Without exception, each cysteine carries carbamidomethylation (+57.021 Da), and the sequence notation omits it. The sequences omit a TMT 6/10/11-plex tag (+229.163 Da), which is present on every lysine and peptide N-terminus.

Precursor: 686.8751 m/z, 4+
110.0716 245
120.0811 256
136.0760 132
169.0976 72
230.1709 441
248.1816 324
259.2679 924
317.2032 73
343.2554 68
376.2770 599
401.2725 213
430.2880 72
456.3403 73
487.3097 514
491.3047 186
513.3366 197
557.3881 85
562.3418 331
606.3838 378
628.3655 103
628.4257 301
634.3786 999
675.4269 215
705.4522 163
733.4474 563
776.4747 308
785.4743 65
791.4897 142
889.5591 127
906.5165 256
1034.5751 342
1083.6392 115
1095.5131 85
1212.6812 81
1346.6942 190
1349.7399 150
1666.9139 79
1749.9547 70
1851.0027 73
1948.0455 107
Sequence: SIGFVPTM(ox)GFLHEGHLTLADK [99%]
Elemental formula: C120[13C]8H200N28[15N]2O34S; Backbone bonds with an ion: 15 of 20; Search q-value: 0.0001; Taxon: Bacillus subtilis; Measured neutral mass: 2743.471 Da
Fragment assignments:
110.0716 245 imm H
120.0811 256 imm F
136.0760 132 unknown
169.0976 72 unknown
230.1709 441 cleaved tag
248.1816 324 unknown
259.2679 924 unknown
317.2032 73 b1
343.2554 68 unknown
376.2770 599 y1
401.2725 213 unknown
430.2880 72 b2
456.3403 73 unknown
487.3097 514 b3
491.3047 186 y2
513.3366 197 unknown
557.3881 85 unknown
562.3418 331 y3
606.3838 378 a4
628.3655 103 unknown
628.4257 301 unknown
634.3786 999 b4
675.4269 215 y4
705.4522 163 a5
733.4474 563 b5
776.4747 308 y5
785.4743 65 unknown
791.4897 142 unknown
889.5591 127 y6
906.5165 256 unknown
1034.5751 342 unknown
1083.6392 115 y8
1095.5131 85 unknown
1212.6812 81 y9
1346.6942 190 unknown
1349.7399 150 y10
1666.9139 79 y13
1749.9547 70 y14-CH4SO
1851.0027 73 y15-CH4SO
1948.0455 107 y16-CH4SO

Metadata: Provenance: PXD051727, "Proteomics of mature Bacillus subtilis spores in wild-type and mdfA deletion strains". Sampled organism(s): Bacillus subtilis PY79. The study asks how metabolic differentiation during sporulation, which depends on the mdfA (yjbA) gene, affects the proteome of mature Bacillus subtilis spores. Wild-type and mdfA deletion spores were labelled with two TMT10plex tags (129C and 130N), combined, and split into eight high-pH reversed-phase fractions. Proteins were cut into peptides with trypsin. MS used: Orbitrap Fusion.